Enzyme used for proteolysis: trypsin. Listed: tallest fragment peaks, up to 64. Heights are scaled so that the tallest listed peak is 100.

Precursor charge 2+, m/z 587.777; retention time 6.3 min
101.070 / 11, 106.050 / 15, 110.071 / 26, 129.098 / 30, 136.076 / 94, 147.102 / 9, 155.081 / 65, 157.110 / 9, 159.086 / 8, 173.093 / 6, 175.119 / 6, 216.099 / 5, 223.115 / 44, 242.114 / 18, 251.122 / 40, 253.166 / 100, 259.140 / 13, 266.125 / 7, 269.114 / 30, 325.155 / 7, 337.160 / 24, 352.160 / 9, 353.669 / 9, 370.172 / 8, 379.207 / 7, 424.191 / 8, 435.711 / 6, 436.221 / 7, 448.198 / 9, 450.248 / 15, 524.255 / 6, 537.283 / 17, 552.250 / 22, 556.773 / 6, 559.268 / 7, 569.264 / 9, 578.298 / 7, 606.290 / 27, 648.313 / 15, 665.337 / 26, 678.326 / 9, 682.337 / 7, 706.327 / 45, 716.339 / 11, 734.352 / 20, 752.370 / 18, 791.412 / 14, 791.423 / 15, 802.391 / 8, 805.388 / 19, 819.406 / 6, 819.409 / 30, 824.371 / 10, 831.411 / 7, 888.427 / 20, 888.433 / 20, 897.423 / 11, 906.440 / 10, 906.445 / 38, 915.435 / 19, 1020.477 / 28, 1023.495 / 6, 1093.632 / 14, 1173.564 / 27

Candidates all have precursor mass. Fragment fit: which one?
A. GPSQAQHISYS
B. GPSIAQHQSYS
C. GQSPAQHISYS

GPSQAQHISYS, labeled A. b and y ions with a match: 15 for A, 8 for B and 12 for C.

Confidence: 99%
Annotation: 101.07 (imm(Q)); 106.05 (y1); 110.07 (imm(H)); 136.08 (imm(Y)); 155.08 (b2); 216.10 (SQ internal); 242.11 (b3); 266.13 (QH internal); 269.11 (y2); 337.16 (AQH internal); 352.16 (b4-H2O); 353.67 (b7(2+)); 370.17 (b4); 379.21 (QHI internal); 450.25 (AQHI internal); 552.25 (b6-NH3); 559.27 (y10(2+)); 569.26 (b6); 606.29 (y5); 706.33 (b7); 716.34 (y6-H2O); 734.35 (y6); 791.41 (a8); 802.39 (b8-NH3); 805.39 (y7); 819.41 (b8); 888.43 (b9-H2O); 906.45 (b9); 915.44 (y8-H2O); 1020.48 (y9)